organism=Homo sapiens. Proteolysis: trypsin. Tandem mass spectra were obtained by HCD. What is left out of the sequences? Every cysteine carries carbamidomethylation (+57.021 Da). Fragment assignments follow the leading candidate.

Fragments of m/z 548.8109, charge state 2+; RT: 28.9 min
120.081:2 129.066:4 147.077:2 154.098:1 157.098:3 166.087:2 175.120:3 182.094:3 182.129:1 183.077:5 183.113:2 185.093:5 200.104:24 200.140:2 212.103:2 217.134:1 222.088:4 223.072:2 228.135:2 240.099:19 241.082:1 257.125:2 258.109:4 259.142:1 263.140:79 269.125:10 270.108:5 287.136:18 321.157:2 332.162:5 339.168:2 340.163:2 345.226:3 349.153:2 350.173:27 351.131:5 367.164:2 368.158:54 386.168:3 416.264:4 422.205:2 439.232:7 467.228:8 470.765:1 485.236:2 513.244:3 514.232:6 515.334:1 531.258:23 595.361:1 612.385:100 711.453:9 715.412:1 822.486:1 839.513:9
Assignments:
mz,ion
175.120,y1 +R
345.226,y3 +GI
416.264,y4 +A
515.334,y5 +V
612.385,y6 +P
711.453,y7 +V
839.513,y8 +Q
258.109,b2 +QQ(+0.98)
386.168,b3 +Q
485.236,b4 +V
595.361,y6-17
822.486,y8-17
240.099,b2-18
241.082,b2-17
368.158,b3-18
467.228,b4-18
129.066,internal AG
200.140,internal QV-28
228.135,internal QV
Peptide: QQ(+0.98)QVPVAGIR
Certainty: 0.55
Other possibilities: Q(+0.98)QQVPVAGIR 0.45
Protein: Mediator of RNA polymerase II transcription subunit 20 (MED20, Q9H944) | Location: 203-212 | Species: Homo sapiens | Neutral mass: 1095.607 Da